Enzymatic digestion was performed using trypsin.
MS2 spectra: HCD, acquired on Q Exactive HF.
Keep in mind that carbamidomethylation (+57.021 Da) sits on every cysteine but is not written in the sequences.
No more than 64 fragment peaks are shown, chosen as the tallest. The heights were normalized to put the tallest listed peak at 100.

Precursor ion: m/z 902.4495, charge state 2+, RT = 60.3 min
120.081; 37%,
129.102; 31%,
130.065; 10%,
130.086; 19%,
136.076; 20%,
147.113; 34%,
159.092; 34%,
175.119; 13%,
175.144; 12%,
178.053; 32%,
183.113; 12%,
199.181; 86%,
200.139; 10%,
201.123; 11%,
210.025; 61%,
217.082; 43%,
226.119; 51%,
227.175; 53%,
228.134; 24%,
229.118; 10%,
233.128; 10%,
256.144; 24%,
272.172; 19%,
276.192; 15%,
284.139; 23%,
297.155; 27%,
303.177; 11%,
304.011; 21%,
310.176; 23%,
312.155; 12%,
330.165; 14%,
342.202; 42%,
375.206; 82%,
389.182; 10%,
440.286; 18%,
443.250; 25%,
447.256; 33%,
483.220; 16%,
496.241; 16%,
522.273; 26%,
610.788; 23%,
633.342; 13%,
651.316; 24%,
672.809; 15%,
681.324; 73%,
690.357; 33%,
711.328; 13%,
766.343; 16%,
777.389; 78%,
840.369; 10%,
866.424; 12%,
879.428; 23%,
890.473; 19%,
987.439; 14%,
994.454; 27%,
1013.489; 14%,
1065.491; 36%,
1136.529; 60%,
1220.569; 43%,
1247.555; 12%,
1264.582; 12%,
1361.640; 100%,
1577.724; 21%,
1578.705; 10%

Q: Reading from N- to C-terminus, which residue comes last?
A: Lysine, symbol K.

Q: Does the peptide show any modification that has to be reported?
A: No, nothing to report.

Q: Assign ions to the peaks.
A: 147.113 y1 +K; 375.206 y3 +PM; 522.273 y4 +F; 651.316 y5 +E; 766.343 y6 +D; 879.428 y7 +L; 994.454 y8 +D; 1065.491 y9 +A; 1136.529 y10 +A; 1264.582 y11 +Q; 1361.640 y12 +P; 681.324 y12²⁺; 1577.724 y14 +DT; 227.175 b2 +IL; 342.202 b3 +D; 443.250 b4 +T; 129.102 y1-H2O; 130.086 y1-NH3; 1247.555 y11-NH3; 672.809 y12-NH3²⁺; 199.181 a2; 201.123 int(LD-CO); 217.082 int(DT); 226.119 int(PQ); 229.118 int(LD); 297.155 int(PQA); 312.155 int(LDT-H2O); 330.165 int(LDT); 483.220 int(PQAAD); 120.081 immonium F

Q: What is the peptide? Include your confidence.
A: ILDTPQAADLDEFPMK
P(correct): 99%
Lower-ranked matches: nothing close

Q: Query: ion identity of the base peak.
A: Ion y12 is the peak at m/z 1361.640: the last 12 residues (PQAADLDEFPMK), charge 1+.

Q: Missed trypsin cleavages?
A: Zero missed sites.

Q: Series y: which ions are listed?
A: y1, y3, y4, y5, y6, y7, y8, y9, y10, y11, y12 and y14.